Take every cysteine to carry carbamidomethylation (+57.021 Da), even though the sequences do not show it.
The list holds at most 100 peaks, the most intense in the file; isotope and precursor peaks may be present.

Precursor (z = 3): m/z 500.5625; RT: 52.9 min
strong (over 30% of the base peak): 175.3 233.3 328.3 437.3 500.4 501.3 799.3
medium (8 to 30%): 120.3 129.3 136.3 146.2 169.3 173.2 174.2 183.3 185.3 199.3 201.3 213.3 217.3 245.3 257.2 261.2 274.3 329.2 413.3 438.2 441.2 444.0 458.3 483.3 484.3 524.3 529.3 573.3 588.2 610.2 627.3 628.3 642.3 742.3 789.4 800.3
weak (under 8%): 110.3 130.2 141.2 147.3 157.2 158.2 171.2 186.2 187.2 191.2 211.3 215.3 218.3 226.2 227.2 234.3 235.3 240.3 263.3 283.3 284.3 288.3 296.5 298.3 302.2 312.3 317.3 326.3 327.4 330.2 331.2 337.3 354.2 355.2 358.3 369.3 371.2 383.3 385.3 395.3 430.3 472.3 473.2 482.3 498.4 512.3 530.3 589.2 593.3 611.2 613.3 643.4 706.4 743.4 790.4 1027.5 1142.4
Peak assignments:
  233.3 a2
  437.3 y3
  799.3 y6
  175.3 y1
  627.3 y4
  588.2 b5
  800.3 y6 13C
  261.2 b2
  274.3 y2
  136.3 Imm-Y
  438.2 y3 13C
  628.3 y4 13C
  257.2 y2-NH3
  473.2 b4
  358.3 b3
  589.2 b5 13C
  157.2 y1-H2O
  1027.5 y8
Candidate: M(ox)LPDDIGDW(kyn)YVR
Assignment confidence: 0.90
Chemical formula: C66H98N16O22S
Calculated mass: 1498.6762 Da
Mass error: -7.0 ppm
Source protein: Multidrug efflux pump subunit AcrB (acrB, P31224)
Species: Escherichia coli
Precursor neutral mass: 1498.666 Da
Residues whose order the peaks leave open: M1-L2, G7-D8

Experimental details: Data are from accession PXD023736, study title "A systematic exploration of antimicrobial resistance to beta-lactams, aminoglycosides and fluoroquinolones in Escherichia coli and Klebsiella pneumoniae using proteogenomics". Source organism: Escherichia coli. Conditions of this sample: material: cell pellet; medium: Mueller-Hinton II broth; time: overnight culture. The proteins underwent trypsin digestion. The instrument in this experiment was Orbitrap Fusion Lumos; ions were fragmented by HCD. Fragment masses are of low resolution, good to about 0.5 m/z.